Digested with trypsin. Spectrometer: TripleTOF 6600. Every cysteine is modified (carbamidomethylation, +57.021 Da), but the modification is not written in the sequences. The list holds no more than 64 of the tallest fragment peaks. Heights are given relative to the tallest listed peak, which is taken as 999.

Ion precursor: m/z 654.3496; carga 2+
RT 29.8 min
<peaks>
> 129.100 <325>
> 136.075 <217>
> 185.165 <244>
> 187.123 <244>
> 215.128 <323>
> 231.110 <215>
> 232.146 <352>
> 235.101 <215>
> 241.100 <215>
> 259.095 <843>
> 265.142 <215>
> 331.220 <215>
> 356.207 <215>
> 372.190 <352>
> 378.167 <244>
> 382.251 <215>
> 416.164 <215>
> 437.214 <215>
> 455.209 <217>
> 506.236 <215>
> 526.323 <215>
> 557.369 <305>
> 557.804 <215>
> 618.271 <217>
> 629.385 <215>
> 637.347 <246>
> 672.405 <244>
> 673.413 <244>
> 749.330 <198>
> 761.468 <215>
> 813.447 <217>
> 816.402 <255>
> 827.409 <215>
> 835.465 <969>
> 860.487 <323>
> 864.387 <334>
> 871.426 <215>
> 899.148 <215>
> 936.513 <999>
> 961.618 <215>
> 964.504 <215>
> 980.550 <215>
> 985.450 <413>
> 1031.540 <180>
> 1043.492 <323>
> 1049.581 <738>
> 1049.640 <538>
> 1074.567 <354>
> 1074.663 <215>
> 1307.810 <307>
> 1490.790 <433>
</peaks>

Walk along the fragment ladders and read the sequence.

With m/z 654.3496 and charge 2+, the precursor has a neutral mass of 1306.685 Da.

Start at 19.018 (water plus a proton) and follow the y series from the C-terminus:
y 557.369: +538.351 = a gap, not read here
y 672.405: +115.036 = D
y 835.465: +163.060 = Y
y 936.513: +101.048 = T
y 1049.581: +113.068 = L/I
Last y -> MH+ (whole peptide): 258.11 = a gap, not read here

With a proton (1.007) as the starting point, the b ladder from the N-terminus reads:
b2 259.095: +258.088 = maybe E + E
b 864.387: +605.292 = a gap, not read here
Subtracting water and the last b ion from MH+: 425.29 = a gap, not read here

Given the precursor mass, the b ion at 864.387 and the y ion at 557.369 break bonds that are 113.06 apart: L/I

Partial sequence: {258.088}LTYDL{425.29}. L = Leu or Ile.

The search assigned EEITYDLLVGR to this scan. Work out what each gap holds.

EE weighs 258.085, for the gap of 258.088.
LVGR weighs 425.275, for the gap of 425.29.
The whole peptide comes to 1306.677 Da, against 1306.685 measured.

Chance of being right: 99%
Fragment assignments:
557.369  y5
672.405  y6
835.465  y7
936.513  y8
1049.581  y9
259.095  b2
864.387  b7
455.209  b4-18
618.271  b5-18
136.075  Imm-Y